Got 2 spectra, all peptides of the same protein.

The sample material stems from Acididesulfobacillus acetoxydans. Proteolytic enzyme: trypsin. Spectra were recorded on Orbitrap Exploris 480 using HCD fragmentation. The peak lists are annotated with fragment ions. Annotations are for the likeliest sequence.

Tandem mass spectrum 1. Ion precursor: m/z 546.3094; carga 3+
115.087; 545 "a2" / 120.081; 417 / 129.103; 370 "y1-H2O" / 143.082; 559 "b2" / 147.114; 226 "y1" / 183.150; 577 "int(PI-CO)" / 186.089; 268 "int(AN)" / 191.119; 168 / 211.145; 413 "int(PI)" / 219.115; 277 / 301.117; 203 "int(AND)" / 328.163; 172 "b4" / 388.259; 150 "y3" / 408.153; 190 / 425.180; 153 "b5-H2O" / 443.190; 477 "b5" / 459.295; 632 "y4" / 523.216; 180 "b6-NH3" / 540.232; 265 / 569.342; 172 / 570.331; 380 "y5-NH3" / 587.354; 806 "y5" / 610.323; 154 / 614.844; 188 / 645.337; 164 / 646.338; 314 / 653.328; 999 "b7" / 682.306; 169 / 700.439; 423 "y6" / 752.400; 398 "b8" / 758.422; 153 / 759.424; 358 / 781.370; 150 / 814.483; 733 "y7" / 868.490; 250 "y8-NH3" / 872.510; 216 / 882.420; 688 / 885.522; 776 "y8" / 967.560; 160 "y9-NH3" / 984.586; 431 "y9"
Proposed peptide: AAANDPIVANIQAQLK
P(correct): 99%

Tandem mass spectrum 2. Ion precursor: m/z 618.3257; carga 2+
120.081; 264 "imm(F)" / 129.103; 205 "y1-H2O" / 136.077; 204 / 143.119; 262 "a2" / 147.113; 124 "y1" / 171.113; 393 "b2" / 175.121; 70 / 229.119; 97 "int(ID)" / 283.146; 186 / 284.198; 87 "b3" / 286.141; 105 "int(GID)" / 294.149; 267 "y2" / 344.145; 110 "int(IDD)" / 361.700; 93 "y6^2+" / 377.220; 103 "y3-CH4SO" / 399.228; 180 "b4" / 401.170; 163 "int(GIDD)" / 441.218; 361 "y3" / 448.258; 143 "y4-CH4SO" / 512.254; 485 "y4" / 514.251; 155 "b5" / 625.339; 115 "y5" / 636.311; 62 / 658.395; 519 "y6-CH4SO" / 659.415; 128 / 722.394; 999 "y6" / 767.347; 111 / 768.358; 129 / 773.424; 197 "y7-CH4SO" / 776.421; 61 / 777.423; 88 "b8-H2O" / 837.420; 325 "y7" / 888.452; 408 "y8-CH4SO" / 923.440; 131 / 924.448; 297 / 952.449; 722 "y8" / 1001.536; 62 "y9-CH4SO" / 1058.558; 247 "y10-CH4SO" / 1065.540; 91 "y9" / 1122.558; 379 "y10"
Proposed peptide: LGIDDPIAFM(ox)K
P(correct): 99%

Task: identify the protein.
Periplasmic oligopeptide-binding protein (DEACI_1014, A0A8S0WWL1).

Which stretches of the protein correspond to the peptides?
LGIDDPIAFMK (274-284), AAANDPIVANIQAQLK (411-426).

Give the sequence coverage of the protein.
Covered residues: 27/569 (5%).